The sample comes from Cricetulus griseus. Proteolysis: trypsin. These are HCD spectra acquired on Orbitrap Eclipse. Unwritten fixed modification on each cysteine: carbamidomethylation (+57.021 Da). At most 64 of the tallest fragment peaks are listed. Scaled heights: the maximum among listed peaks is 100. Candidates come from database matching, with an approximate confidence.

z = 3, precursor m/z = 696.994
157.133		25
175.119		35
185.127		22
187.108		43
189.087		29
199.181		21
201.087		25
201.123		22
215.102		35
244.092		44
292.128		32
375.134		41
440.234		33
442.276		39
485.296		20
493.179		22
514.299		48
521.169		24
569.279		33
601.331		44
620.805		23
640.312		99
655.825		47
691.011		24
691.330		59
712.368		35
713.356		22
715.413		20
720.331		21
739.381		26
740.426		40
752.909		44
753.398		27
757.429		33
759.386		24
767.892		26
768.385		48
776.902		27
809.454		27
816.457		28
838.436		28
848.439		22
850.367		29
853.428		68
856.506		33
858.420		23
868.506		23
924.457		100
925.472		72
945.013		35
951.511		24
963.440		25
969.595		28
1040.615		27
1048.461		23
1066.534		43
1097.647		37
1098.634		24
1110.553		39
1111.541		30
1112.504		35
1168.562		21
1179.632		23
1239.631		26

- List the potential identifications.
  QDMYQLAESVANVAEHQR [confident, 99%]

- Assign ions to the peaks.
  y1 at 175.119; b2 at 244.092; b3 at 375.134; y3 at 440.234; b4-17 at 521.169; y4 at 569.279; y5 at 640.312; y12^2 at 655.825; p-17^3 at 691.330; y13^2 at 712.368; y6 at 739.381; y14-17^2 at 767.892; b7 at 850.367; y7 at 853.428; y8 at 924.457; y10 at 1110.553

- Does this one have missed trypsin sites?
  Count: 0.

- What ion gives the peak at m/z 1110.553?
  For m/z 1110.553, the assignment is y10: the last 10 residues (SVANVAEHQR), charge 1+.

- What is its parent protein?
  Epidermal growth factor receptor kinase substrate 8 (H671_8g19417, A0A061I028), residues 453 to 470 (other genes whose proteins hold it: 1).